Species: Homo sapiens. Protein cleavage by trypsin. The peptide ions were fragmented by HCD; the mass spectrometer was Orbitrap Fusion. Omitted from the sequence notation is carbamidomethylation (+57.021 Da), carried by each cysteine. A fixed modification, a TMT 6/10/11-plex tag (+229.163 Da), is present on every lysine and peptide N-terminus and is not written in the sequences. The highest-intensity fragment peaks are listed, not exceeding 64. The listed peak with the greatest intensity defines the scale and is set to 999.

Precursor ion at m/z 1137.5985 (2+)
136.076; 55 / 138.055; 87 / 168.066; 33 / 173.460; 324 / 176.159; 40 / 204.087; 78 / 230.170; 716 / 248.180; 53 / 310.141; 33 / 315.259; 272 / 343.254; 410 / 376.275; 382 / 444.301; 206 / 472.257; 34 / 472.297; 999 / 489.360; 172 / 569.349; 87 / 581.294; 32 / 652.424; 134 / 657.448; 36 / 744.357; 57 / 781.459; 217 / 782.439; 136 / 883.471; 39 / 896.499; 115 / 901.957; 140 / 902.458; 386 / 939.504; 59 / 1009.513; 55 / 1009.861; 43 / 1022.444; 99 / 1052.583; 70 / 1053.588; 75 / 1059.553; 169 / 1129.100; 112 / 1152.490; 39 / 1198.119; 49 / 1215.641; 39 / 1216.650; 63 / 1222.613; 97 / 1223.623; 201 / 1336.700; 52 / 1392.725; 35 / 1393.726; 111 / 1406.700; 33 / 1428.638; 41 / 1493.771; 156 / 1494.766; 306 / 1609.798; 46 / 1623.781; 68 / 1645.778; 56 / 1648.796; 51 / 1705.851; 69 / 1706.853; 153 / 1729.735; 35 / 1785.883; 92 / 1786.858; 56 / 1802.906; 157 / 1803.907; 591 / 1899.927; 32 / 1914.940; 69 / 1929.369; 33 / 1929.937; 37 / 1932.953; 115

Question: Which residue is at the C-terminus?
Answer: K = lysine.

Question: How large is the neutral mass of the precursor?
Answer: Subtract 1.00728 from the m/z and multiply the result by 2: 2273.182 Da.

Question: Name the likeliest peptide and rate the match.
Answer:
1. IEPPDTGLYYDEYLK (very strong, 99%)

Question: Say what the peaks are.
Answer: y1 at 376.275 | y2 at 489.360 | y3 at 652.424 | y4 at 781.459 | y5 at 896.499 | y6 at 1059.553 | y7 at 1222.613 | y9 at 1392.725 | y10 at 1493.771 | y12 at 1705.851 | y13 at 1802.906 | y13^2 at 901.957 | b1 at 343.254 | b2 at 472.297 | b3 at 569.349 | b7 at 939.504 | b8 at 1052.583 | b9 at 1215.641 | y13-NH3 at 1785.883 | a1 at 315.259 | a2 at 444.301 | int PPD at 310.141 | int PPDTGL at 581.294 | imm(Y) at 136.076 | cleaved tag at 230.170 | b8 M+1 at 1053.588

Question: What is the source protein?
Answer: Nucleobindin-2 (NUCB2, P80303), residues 45 to 59.

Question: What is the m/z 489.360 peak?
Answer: m/z 489.360 is assigned as y2, that is, the last 2 residues (LK), charge 1+.